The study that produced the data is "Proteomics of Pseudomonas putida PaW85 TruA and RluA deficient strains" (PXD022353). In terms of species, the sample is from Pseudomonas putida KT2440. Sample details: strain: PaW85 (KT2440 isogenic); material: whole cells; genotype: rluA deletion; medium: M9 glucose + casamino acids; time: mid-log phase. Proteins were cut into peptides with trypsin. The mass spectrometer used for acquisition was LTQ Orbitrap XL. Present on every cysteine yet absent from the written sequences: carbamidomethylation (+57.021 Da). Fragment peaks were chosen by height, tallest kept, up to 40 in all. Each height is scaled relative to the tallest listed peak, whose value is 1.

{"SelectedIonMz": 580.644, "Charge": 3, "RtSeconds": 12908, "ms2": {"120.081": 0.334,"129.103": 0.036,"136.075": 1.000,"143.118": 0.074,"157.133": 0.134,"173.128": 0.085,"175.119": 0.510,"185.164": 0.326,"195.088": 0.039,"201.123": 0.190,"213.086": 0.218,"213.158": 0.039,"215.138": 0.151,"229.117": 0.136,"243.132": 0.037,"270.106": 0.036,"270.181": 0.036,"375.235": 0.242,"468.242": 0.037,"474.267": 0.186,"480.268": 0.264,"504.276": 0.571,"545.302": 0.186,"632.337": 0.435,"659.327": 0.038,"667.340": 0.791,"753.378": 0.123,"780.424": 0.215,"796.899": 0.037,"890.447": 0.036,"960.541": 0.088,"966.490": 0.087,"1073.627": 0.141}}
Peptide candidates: {"LVGILDYGELYETVR": "confident"}
Mods: none; Theoretical neutral mass: 1738.9142 Da; Matched intensity: 64%; Bonds covered: 8 of 14; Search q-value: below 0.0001; Neutral mass: 1738.910 Da
Peaks accounted for: immonium Y = 136.08, int(TV-28) = 173.13, y1 = 175.12, a2 = 185.16, int(TV) = 201.12, b2 = 213.16, int(EL-28) = 215.14, int(LD) = 229.12, int(EL) = 243.13, b3 = 270.18, y3 = 375.24, y4 = 504.28, y5 = 667.34, y6 = 780.42, y8 = 966.49